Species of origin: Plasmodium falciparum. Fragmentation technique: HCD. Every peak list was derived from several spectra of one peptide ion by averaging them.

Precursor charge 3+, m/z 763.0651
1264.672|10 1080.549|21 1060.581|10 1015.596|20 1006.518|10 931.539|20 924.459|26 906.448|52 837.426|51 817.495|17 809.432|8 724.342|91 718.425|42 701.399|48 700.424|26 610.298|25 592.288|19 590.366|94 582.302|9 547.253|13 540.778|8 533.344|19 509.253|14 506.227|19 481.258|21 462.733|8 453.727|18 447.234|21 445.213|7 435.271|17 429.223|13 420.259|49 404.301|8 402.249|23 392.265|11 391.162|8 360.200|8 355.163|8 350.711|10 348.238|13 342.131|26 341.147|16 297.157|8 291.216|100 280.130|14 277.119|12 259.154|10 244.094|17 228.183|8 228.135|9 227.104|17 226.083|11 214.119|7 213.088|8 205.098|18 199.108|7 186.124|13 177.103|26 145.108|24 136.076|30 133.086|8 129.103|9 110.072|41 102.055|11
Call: (+144.10)-NTSYNLSVGFENVQGLEK(+144.10) 0.99
Chemical formula: C95[13C]6H159N25[15N]2O33 | Backbone bonds with an ion: 17 of 17
Labelled peaks:
102.055 E immonium
136.076 Y immonium
145.108 intact tag
177.103 internal-GF-CO
186.124 internal-NV-CO
205.098 internal-GF
214.119 internal-NV
226.083 internal-EN-H2O
228.135 internal-NL
244.094 internal-EN
259.154 b1
277.119 internal-FE
291.216 y1
350.711 y5-H2O++
360.200 b2
391.162 internal-FEN
402.249 y2-H2O
420.259 y2
429.223 b3-H2O
447.234 b3
533.344 y3
582.302 a4
590.366 y4
592.288 b4-H2O
610.298 b4
701.399 y5-NH3
718.425 y5
724.342 b5
809.432 a6
817.495 y6
837.426 b6
906.448 b7-H2O
924.459 b7
931.539 y7
1060.581 y8
1080.549 b9
1264.672 y10